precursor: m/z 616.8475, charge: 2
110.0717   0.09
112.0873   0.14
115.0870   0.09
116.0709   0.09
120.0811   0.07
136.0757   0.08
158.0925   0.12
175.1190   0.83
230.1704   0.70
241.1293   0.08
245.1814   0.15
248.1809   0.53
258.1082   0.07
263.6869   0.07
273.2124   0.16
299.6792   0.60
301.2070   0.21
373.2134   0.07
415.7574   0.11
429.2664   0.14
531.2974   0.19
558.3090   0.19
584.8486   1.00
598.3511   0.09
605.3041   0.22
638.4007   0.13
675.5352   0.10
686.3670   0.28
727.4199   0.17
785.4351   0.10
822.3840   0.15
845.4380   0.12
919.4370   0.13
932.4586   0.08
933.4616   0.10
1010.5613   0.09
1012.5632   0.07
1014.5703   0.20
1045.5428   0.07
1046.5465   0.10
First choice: (+229.16)-ATEPVLAM(+15.99)R
Confidence: near certain
Mods: a TMT 6/10/11-plex tag on the N-terminus and oxidation on M8
Elemental formula: C50[13C]4H94N13[15N]O16S
Monoisotopic mass: 1231.6797 Da
Precursor error: +0.6 ppm
Explained intensity: 46%
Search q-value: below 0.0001
Order not fixed by the main ion series: T2-E3, P4-V5, L6-M8
Assigned peaks: 112.0873 -> imm. R-NH3, 158.0925 -> y1-NH3, 175.1190 -> y1, 230.1704 -> cleaved tag, 273.2124 -> a1, 301.2070 -> b1, 531.2974 -> b3, 584.8486 -> p-CH4SO²⁺, 638.4007 -> y6-CH4SO, 727.4199 -> b5
Probable second peptide in the scan: (+229.16)-AQEQVLSTRPFADR/3 at m/z 616.34, with 429.2664 -> b2, 558.3090 -> b3, 605.3041 -> y5, 686.3670 -> b4, 785.4351 -> b5

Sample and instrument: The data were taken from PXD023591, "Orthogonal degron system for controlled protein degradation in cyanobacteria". This one is from Synechococcus elongatus PCC 7942 = FACHB-805. The study installs and optimizes an orthogonal degron system for inducible, controlled protein degradation in the cyanobacterium Synechococcus elongatus PCC 7942. Proteome-wide effects were assessed by TMT-labelled quantitative proteomics comparing uninduced cultures with cultures induced for 2 h and 4 h, three replicates each, all multiplexed in one run. Protease for the digest: trypsin.